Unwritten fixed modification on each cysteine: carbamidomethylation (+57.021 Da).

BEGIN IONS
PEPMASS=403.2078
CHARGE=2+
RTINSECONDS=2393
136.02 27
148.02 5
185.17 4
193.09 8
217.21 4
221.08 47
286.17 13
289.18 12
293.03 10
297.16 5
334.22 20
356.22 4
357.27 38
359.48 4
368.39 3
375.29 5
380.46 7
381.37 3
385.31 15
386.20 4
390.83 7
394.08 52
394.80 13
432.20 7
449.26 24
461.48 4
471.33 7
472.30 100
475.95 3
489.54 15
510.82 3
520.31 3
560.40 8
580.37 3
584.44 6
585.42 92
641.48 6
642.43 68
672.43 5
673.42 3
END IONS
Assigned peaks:
* 185.17 = y1
* 286.17 = y2
* 357.27 = y3
* 472.30 = y4
* 585.42 = y5
* 642.43 = y6
* 221.08 = b2
* 334.22 = b3
* 449.26 = b4
* 520.31 = b5
* 193.09 = a2
* 394.08 = p-H2O²⁺
Assignment: YGLDATR(+10.01) (very high)
Modifications: a heavy SILAC label on R7; Theoretical neutral mass: 804.4005 Da; Intensity explained: 70%; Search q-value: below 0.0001; From protein: Methionine--tRNA ligase (metG, P67578); Observed mass: 804.401 Da; Stretches of unproven order: none

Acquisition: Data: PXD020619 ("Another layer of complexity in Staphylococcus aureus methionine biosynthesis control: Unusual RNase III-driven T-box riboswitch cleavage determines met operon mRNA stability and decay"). The sample comes from Staphylococcus aureus subsp. aureus str. Newman. The protease used was trypsin. Fragmentation: CID. Fragment m/z values are accurate only to about 0.5.